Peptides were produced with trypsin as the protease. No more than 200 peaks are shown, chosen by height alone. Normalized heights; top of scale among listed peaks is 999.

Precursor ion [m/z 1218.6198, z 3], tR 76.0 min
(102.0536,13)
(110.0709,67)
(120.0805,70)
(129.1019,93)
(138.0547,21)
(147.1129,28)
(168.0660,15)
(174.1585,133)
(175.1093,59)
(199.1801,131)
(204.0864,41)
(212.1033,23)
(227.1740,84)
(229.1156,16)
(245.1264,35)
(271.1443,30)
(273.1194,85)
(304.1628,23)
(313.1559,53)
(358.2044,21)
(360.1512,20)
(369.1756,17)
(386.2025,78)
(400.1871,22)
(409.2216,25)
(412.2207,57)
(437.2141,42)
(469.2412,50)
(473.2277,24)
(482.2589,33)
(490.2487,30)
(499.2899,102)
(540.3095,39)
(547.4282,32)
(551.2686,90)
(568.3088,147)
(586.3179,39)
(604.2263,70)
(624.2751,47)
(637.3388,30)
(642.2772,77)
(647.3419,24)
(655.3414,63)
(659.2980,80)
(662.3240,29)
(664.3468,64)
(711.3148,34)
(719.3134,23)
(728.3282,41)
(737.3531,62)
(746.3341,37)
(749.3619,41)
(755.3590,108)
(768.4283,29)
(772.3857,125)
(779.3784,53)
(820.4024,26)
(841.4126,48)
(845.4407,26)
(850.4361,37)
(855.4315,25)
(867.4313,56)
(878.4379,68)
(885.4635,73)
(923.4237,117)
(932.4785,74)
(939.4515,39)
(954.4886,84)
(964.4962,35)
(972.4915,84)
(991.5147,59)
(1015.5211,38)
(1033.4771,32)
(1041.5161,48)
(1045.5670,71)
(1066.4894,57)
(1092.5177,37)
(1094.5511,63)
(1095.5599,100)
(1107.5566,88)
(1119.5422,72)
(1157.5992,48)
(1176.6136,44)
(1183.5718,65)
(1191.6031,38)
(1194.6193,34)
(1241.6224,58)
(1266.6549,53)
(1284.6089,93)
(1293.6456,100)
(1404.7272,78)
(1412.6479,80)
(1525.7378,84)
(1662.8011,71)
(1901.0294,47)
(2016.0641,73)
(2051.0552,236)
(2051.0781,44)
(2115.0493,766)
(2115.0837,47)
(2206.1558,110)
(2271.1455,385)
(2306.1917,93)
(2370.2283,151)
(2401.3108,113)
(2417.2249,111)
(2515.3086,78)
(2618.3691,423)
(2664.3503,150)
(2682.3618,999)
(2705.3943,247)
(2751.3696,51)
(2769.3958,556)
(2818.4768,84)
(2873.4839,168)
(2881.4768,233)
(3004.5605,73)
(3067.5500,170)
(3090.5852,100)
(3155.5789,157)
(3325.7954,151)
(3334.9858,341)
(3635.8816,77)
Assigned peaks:
- y2 +ER, 304.1628
- y5 +NPF, 662.3240
- y6 +S, 749.3619
- y8 +SS, 923.4237
- y11 +TM(ox)L, 1284.6089
- y12 +Q, 1412.6479
- y13 +L, 1525.7378
- y14 +H, 1662.8011
- y18, 2115.0493
- y19²⁺ +V, 1107.5566
- y20 +G, 2271.1455
- y24, 2682.3618
- y25 +S, 2769.3958
- y29, 3155.5789
- b2 +LI, 227.1740
- b5 +SNA, 499.2899
- b6 +S, 586.3179
- b8 +GE, 772.3857
- b9 +L, 885.4635
- b10 +S, 972.4915
- b23, 2370.2283
- b25 +TM(ox), 2618.3691
- b27 +LS, 2818.4768
- y10-CH4SO, 1119.5422
- y18-CH4SO, 2051.0552
- y24-H2O, 2664.3503
- y25-CH4SO, 2705.3943
- y25-H2O, 2751.3696
- y28-CH4SO, 3004.5605
- b5-NH3, 482.2589
- b6-H2O, 568.3088
- b8-NH3, 755.3590
- b10-H2O, 954.4886
- b13-H2O, 1266.6549
- b23-H2O²⁺, 1176.6136
- a2, 199.1801
- NP internal, 212.1033
- SNA internal, 273.1194
- SNAS internal, 360.1512
- ISNA internal, 386.2025
- PSQV internal, 412.2207
- PSQVG internal, 469.2412
- immonium E, 102.0536
- immonium H, 110.0709
- immonium F, 120.0805
Call: LISNASGELSPSQVGVPIIEHLQTM(ox)LSSSNPFER - 0.99
Elemental formula: C158H257N43O54S; Mass error: -0.8 ppm; Matched intensity: 57%; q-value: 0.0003